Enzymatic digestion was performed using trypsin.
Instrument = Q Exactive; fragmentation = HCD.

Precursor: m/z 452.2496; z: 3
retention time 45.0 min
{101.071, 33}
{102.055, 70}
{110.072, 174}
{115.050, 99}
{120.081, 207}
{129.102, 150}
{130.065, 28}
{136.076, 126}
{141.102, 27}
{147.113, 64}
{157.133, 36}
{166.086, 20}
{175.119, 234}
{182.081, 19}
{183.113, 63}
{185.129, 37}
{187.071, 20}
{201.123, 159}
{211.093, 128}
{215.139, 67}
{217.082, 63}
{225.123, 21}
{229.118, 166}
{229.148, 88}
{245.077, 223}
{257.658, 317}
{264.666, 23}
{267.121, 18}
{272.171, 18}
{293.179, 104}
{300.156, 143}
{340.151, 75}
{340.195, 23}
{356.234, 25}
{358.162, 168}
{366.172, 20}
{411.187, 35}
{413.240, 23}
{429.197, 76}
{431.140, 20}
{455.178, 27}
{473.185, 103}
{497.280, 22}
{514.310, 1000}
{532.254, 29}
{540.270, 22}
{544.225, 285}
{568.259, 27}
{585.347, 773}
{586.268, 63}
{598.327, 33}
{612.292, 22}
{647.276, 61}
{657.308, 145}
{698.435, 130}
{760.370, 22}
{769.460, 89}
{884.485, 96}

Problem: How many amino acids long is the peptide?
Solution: A total of 11 residues.

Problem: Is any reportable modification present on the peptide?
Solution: Yes. What should be reported: a diglycine remnant of ubiquitin on K10.

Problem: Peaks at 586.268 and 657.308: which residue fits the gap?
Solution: The step is 71.040; alanine (A) has residue mass 71.037 and matches it.

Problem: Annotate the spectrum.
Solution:
Imm-E	102.055
int(AI-CO)	157.133
y1	175.119
int(AI)	185.129
int(DA)	187.071
a2	201.123
int(DE-CO)	217.082
b2	229.118
int(DE)	245.077
y3(2+)	257.658
y4(2+)	293.179
int(LDA)	300.156
b3-H2O	340.151
int(PK[GG])	340.195
b3	358.162
int(LDAI)	413.240
int(ELDA)	429.197
int(DELD)	473.185
y3-NH3	497.280
y3	514.310
b5-H2O	568.259
y4	585.347
b5	586.268
b6	657.308
y5	698.435
y6	769.460
y7	884.485

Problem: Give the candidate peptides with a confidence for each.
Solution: IDELDAIAPK[GG]R
Conf.: 0.99

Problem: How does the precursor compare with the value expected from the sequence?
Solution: Theory gives m/z 452.2490; the error is then +1.3 ppm.

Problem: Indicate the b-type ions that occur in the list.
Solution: b2, b3, b5 and b6.

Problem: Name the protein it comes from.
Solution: Transitional endoplasmic reticulum ATPase (Vcp, Q01853), residues 303 to 313.